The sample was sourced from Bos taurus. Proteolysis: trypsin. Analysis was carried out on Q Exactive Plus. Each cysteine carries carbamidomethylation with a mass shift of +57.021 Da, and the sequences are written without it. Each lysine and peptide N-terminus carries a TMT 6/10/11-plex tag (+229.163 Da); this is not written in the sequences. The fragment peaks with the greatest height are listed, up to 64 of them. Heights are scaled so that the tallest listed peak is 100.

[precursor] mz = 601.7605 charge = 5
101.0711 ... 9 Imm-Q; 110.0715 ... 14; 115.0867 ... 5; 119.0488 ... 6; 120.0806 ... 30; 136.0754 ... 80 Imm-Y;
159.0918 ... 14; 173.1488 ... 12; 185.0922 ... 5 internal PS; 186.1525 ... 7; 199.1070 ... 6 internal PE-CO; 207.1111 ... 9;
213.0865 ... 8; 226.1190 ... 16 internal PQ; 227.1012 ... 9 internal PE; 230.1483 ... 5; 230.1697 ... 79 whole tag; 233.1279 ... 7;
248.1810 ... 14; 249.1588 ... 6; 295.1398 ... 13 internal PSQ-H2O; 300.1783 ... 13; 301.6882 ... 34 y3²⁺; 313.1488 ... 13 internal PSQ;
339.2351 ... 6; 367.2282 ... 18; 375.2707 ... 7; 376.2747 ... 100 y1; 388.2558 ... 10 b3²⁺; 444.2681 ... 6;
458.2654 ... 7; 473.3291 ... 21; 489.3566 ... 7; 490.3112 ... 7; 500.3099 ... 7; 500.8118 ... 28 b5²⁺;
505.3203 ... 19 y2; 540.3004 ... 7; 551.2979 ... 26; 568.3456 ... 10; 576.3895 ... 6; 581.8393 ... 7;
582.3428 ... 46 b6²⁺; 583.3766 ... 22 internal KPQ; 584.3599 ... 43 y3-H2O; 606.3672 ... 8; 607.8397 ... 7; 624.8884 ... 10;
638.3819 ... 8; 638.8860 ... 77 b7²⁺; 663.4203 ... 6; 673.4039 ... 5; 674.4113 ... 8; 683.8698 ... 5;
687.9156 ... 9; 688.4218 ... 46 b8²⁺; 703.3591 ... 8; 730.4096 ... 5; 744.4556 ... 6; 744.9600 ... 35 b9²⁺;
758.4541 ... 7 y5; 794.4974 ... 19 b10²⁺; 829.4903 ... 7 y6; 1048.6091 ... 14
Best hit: TSKPQYLVLVPSQLYAGVPEK
How sure: very strong, 99%
Modified residues: only the fixed ones
Monoisotopic mass: 3003.7617 Da
Precursor mass error: +1.5 ppm
Explained intensity: 65%
From protein: Pregnancy zone protein (LOC506828, F1MJK3)
Species: Bos taurus
Measured neutral mass: 3003.766 Da
Residues the ladder does not order: T1-K3, P4-Q5, P11-Y15, G17-V18